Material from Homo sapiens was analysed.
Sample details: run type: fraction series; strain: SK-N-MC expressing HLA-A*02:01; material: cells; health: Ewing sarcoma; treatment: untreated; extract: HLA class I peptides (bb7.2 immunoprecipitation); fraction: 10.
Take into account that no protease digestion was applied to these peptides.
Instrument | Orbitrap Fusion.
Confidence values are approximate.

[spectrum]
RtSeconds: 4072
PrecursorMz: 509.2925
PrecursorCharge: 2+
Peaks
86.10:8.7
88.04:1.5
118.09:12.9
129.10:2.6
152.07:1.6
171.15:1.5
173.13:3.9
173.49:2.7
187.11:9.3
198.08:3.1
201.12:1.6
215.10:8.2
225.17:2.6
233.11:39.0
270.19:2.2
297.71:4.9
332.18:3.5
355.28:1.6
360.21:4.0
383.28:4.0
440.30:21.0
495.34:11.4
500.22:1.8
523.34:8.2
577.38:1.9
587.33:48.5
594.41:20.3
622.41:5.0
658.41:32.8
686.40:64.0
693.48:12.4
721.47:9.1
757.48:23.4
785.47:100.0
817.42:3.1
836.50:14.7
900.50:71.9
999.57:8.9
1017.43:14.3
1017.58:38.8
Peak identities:
118.09,y1 +V
233.11,y2 +D
332.18,y3 +V
270.19,b2 +RL
383.28,b3 +L
440.30,b4 +G
587.33,b5 +M(ox)
686.40,b6 +V
785.47,b7 +V
900.50,b8 +D
215.10,y2-18
523.34,b5-64
622.41,b6-64
721.47,b7-64
836.50,b8-64
355.28,a3
658.41,a6
757.48,a7
1017.58,parent
86.10,immonium L/I
88.04,immonium D
Best candidate: RLLGM(ox)VVDV
Est. probability: 99%
Monoisotopic mass: 1016.5689 Da; Error: +1.6 ppm; Share of listed intensity explained: 82%; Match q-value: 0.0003; Organism: Homo sapiens; Measured neutral mass: 1016.570 Da; Order not fixed by the main ion series: R1-L2